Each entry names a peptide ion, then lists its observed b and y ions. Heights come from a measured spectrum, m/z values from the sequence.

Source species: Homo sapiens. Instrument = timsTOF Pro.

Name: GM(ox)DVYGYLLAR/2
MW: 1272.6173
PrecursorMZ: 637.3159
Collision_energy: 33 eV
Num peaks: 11
320.09 59 b3
359.24 40 y3
419.16 14 b4
472.32 30 y4
582.22 6 b5
635.39 34 y5
639.24 29 b6
692.41 88 y6
855.47 100 y7
954.54 10 y8
1069.57 25 y9

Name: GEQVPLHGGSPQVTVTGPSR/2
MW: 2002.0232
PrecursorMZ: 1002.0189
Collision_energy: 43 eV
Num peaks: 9
315.13 100 b3
359.20 44 y3
414.20 69 b4
517.27 51 y5
717.39 18 y7
761.39 22 b7
1185.62 18 y12
1242.64 96 y13
1589.84 85 y16

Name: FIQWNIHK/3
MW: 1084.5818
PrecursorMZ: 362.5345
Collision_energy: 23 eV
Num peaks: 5
284.17 86 y2
397.26 99 y3
511.30 100 y4
697.38 68 y5
825.44 14 y6

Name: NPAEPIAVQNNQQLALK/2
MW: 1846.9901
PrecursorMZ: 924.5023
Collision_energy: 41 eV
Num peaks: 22
212.10 14 b2
260.20 12 y2
283.14 34 b3
331.23 16 y3
412.18 100 b4
444.32 20 y4
509.24 24 b5
572.38 17 y5
622.32 46 b6
693.36 33 b7
700.44 13 y6
792.43 25 b8
814.48 17 y7
920.48 14 b9
928.52 15 y8
1056.58 24 y9
1148.57 12 b11
1155.65 13 y10
1226.69 12 y11
1339.77 20 y12
1436.82 23 y13
1565.86 15 y14

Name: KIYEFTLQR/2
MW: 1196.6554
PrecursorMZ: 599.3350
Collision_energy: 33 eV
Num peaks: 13
242.19 21 b2
303.18 13 y2
405.25 14 b3
416.26 11 y3
517.31 20 y4
534.29 6 b4
664.38 41 y5
681.36 9 b5
793.42 13 y6
895.49 7 b7
956.48 100 y7
1023.55 6 b8
1069.57 15 y8

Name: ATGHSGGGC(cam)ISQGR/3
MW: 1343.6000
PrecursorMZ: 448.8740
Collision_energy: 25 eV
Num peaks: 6
360.20 26 y3
447.23 100 y4
560.32 95 y5
625.27 54 b8
785.30 71 b9
978.44 33 y10

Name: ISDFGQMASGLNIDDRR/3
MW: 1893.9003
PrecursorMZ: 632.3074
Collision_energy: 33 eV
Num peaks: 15
331.22 65 y2
446.25 16 y3
479.76 41 y8(2+)
520.24 53 b5
523.27 41 y9(2+)
558.79 54 y10(2+)
561.27 63 y4
624.31 63 y11(2+)
688.34 60 y12(2+)
716.85 49 y13(2+)
788.40 29 y6
790.39 32 y14(2+)
847.90 100 y15(2+)
891.42 70 y16(2+)
1247.62 17 y11

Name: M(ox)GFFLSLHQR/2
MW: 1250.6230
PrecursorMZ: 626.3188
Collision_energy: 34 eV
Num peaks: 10
303.18 100 y2
352.13 81 b3
440.24 38 y3
499.20 46 b4
553.32 58 y4
640.35 57 y5
753.44 38 y6
900.51 63 y7
949.46 35 b8
1047.57 24 y8

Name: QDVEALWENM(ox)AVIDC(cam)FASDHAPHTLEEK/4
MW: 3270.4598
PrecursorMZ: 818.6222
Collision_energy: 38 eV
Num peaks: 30
244.09 61 b2
276.16 33 y2
343.16 67 b3
405.20 36 y3
472.20 35 b4
518.28 28 y4
531.27 44 y9(2+)
543.24 64 b5
588.79 50 y10(2+)
619.33 39 y5
632.30 41 y11(2+)
656.33 100 b6
667.82 20 y12(2+)
741.35 74 y13(2+)
756.39 20 y6
821.37 35 y14(2+)
842.40 43 b7
853.44 93 y7
878.88 39 y15(2+)
924.48 38 y8
935.43 76 y16(2+)
971.45 34 b8
984.96 39 y17(2+)
1020.48 33 y18(2+)
1061.54 18 y9
1151.02 49 y20(2+)
1215.54 33 y21(2+)
1232.53 8 b10
1263.60 33 y11
1334.63 10 y12

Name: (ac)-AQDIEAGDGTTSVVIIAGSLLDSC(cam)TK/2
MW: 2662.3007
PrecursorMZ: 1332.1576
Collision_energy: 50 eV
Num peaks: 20
357.14 70 b3
470.22 59 b4
495.22 48 y4
599.27 37 b5
610.25 100 y5
670.30 28 b6
723.33 15 y6
727.33 57 b7
836.42 30 y7
842.35 12 b8
899.37 44 b9
923.45 12 y8
1000.42 48 b10
1051.51 67 y10
1101.47 41 b11
1164.59 72 y11
1386.64 58 b14
1499.72 64 b15
1562.85 44 y15
1612.81 23 b16

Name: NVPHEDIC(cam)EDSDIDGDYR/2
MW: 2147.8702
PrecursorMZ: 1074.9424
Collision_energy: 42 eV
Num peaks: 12
338.18 57 y2
448.23 100 b4
510.23 70 y4
625.26 36 y5
738.34 79 y6
805.38 73 b7
853.37 50 y7
940.40 20 y8
965.41 24 b8
1094.46 11 b9
1344.50 26 y11
1411.54 34 b12

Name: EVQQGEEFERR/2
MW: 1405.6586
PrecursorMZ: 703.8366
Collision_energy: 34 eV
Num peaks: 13
331.22 81 y2
357.18 100 b3
460.26 40 y3
542.26 55 b5
607.33 9 y4
671.30 60 b6
736.37 30 y5
800.34 41 b7
865.42 37 y6
922.44 10 y7
947.41 29 b8
1076.45 26 b9
1232.55 45 b10

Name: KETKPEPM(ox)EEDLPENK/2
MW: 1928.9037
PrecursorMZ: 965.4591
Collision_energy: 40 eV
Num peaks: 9
359.19 23 b3
390.20 77 y3
487.25 43 y4
487.29 100 b4
600.34 59 y5
715.36 26 y6
957.47 65 b8
1330.58 59 b11
1669.76 24 b14

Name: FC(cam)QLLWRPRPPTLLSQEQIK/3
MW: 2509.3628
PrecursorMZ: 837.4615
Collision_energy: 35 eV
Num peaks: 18
260.20 53 y2
388.26 60 y3
517.30 42 y4
549.25 30 b4
627.36 59 y11(2+)
629.34 43 b9(2+)
645.36 31 y5
705.41 100 y12(2+)
753.94 52 y13(2+)
833.46 21 b13(2+)
890.00 67 b14(2+)
933.51 67 b15(2+)
997.54 53 b16(2+)
1004.51 32 b7
1062.06 40 b17(2+)
1126.09 11 b18(2+)
1182.64 53 b19(2+)
1253.71 74 y11